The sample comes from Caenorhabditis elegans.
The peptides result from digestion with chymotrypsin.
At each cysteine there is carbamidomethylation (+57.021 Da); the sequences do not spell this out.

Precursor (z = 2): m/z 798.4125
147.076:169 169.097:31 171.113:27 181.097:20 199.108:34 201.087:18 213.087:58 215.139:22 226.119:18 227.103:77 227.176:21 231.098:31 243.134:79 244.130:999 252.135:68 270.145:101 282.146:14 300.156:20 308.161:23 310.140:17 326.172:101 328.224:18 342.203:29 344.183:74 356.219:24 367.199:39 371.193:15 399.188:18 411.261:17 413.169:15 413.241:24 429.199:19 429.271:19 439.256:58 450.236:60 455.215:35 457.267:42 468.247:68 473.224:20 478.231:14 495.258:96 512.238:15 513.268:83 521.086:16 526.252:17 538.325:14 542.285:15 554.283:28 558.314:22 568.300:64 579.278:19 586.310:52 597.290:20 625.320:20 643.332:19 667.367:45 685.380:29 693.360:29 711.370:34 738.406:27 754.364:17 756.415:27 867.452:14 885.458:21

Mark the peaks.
[(147.076, "y1"), (244.130, "y2"), (513.268, "y5"), (711.370, "y7"), (231.098, "b2"), (344.183, "b3"), (457.267, "b4"), (586.310, "b5"), (685.380, "b6"), (756.415, "b7"), (885.458, "b8"), (226.119, "y2-H2O"), (227.103, "y2-NH3"), (399.188, "y4-NH3"), (495.258, "y5-H2O"), (597.290, "y6-NH3"), (693.360, "y7-H2O"), (213.087, "b2-H2O"), (326.172, "b3-H2O"), (439.256, "b4-H2O"), (568.300, "b5-H2O"), (667.367, "b6-H2O"), (738.406, "b7-H2O"), (867.452, "b8-H2O"), (429.271, "a4"), (558.314, "a5"), (169.097, "int PA"), (171.113, "int VA"), (181.097, "int PT-H2O"), (199.108, "int PT"), (201.087, "int AE"), (215.139, "int TI"), (227.176, "int IL"), (243.134, "int LE"), (252.135, "int TPA-H2O"), (270.145, "int TPA"), (282.146, "int EVA-H2O"), (300.156, "int EVA"), (328.224, "int TIL"), (342.203, "int LEV"), (356.219, "int ILE"), (367.199, "int PTPA"), (371.193, "int TPAT"), (413.241, "int LEVA"), (429.199, "int EVAE"), (468.247, "int PTPAT")]

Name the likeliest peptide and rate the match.
ETILEVAEPTPATPQ
Chance of being right: 99%
Not ruled out: n/a

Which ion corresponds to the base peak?
mz=244.130; ion=y2; description=the last 2 residues (PQ), charge 1+

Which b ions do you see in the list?
b2, b3, b4, b5, b6, b7 and b8.